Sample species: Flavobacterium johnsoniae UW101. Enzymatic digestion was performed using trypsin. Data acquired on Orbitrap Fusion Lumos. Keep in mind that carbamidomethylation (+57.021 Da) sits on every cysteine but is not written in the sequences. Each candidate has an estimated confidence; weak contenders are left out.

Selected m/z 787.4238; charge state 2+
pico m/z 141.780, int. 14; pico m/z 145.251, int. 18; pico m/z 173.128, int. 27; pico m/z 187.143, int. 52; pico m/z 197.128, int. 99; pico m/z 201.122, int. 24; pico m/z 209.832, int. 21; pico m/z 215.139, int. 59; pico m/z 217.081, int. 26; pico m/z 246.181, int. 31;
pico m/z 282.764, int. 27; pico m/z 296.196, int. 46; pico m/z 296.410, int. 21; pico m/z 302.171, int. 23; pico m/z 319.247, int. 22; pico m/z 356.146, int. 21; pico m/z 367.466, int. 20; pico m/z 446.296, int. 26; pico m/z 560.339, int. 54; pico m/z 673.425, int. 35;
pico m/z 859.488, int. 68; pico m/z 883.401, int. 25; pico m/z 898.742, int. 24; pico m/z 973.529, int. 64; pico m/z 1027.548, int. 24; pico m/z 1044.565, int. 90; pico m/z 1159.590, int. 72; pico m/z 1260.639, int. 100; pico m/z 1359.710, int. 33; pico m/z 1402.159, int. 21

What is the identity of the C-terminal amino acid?
Lysine, written K.

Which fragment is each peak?
internal-TV-CO (173.128); a2 (187.143); b2-H2O (197.128); internal-TV (201.122); b2 (215.139); internal-TD (217.081); y2 (246.181); b3-H2O (296.196); internal-TVT (302.171); y4 (446.296); y5 (560.339); y6 (673.425); y8 (859.488); y9 (973.529); y10-NH3 (1027.548); y10 (1044.565); y11 (1159.590); y12 (1260.639); y13 (1359.710)

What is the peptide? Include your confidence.
#1 LTVTDANGEINTVVK | very high, 99%